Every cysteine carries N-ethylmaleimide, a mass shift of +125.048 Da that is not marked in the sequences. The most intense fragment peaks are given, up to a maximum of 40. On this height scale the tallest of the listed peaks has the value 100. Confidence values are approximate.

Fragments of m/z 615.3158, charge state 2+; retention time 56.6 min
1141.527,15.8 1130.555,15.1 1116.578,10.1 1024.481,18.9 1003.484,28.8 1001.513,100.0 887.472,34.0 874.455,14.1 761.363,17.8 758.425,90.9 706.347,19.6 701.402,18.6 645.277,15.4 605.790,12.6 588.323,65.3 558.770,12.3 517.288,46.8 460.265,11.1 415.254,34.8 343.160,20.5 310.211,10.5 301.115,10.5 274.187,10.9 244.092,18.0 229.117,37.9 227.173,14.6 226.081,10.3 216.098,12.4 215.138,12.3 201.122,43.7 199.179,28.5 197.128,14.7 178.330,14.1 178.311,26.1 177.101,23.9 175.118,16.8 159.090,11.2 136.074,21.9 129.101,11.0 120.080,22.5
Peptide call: VENEGLAGWVR (confidence 99%)
Modifications: none
Theoretical neutral mass: 1228.6200 Da
Intensity explained: 59%
Precursor neutral mass: 1228.617 Da
Order taken from the database: none
Assignments:
1001.513  y9
758.425  y7
588.323  y5
517.288  y4
201.122  a2
229.117  b2
887.472  y8
343.160  b3
701.402  y6
244.092  internal-EN
175.118  y1
1130.555  y10
216.098  internal-EN-CO
159.090  imm W
460.265  y3
274.187  y2
301.115  internal-NEG
226.081  internal-EN-H2O

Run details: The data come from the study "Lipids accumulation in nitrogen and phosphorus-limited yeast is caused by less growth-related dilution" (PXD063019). Organisms in this study: Yarrowia lipolytica and Rhodotorula toruloides. Sample conditions: strain: IFO0880; material: cells; method: label-free data-dependent acquisition, Orbitrap Fusion Lumos. Enzyme used for proteolysis: trypsin. The fragments were produced by HCD.